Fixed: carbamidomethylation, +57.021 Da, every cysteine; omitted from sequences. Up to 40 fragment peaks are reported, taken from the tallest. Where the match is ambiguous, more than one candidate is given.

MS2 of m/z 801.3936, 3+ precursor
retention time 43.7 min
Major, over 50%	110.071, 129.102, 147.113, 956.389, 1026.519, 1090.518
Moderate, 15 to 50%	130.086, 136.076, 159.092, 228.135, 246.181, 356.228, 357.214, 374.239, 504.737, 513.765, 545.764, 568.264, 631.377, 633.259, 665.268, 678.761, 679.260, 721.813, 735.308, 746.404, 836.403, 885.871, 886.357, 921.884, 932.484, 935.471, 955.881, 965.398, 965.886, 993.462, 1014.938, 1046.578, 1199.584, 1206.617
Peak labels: y1 +K at 147.113 | y8 at 993.462 | y9 +P at 1090.518 | y9(2+) at 545.764 | b7 at 836.403 | b8 +V at 935.471 | b10 +YT at 1199.584 | y1-18 at 129.102 | y1-17 at 130.086 | y9-64 at 1026.519 | y9-64(2+) at 513.765 | imm Y at 136.076
Leading candidate: (+43.01)-GQPREPQVYTLPPSREEM(+15.99)TK (prob. 0.30); else (+43.01)-GQPREPQVYTLPP(+15.99)SREEMTK (prob. 0.05)

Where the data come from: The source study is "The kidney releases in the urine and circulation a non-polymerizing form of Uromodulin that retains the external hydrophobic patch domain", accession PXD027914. Source organism: Homo sapiens. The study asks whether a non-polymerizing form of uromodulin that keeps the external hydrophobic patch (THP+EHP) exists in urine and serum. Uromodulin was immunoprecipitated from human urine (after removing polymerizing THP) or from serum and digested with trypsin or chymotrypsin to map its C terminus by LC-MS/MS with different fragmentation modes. Sample details: material: urine; method: Orbitrap Exploris 480, FAIMS 3 compensation voltages, 180 min gradient. The proteins had been digested by trypsin. Fragmentation was done with HCD.